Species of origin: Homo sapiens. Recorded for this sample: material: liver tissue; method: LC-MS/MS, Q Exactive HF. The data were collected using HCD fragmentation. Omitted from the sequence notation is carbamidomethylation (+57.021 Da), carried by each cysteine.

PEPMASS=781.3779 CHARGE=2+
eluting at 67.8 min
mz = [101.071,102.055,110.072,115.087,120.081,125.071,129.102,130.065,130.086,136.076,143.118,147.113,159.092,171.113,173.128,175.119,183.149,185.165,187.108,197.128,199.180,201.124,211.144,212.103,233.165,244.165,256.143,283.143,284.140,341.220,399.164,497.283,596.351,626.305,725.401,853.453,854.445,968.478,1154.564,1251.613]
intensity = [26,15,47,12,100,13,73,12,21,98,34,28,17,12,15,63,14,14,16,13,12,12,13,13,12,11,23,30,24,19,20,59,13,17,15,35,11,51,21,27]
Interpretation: YFPWDGAEVPPQR
Estimated confidence: 99%
Molecular formula: C74H100N18O20 | Theoretical neutral mass: 1560.7361 Da | Species: Homo sapiens | Neutral mass: 1560.741 Da | Order not fixed by the main ion series: Y1-F2, G6-E8, P10-Q12
Assignments:
| m/z | ion |
|---|---|
| 175.119 | y1 |
| 497.283 | y4 |
| 596.351 | y5 |
| 853.453 | y8 |
| 968.478 | y9 |
| 1154.564 | y10 |
| 1251.613 | y11 |
| 626.305 | y11^2 |
| 283.143 | a2 |
| 197.128 | VP internal |
| 256.143 | PW-CO internal |
| 284.140 | PW internal |
| 399.164 | PWD internal |
| 101.071 | imm. Q |
| 102.055 | imm. E |
| 120.081 | imm. F |
| 136.076 | imm. Y |
| 159.092 | imm. W |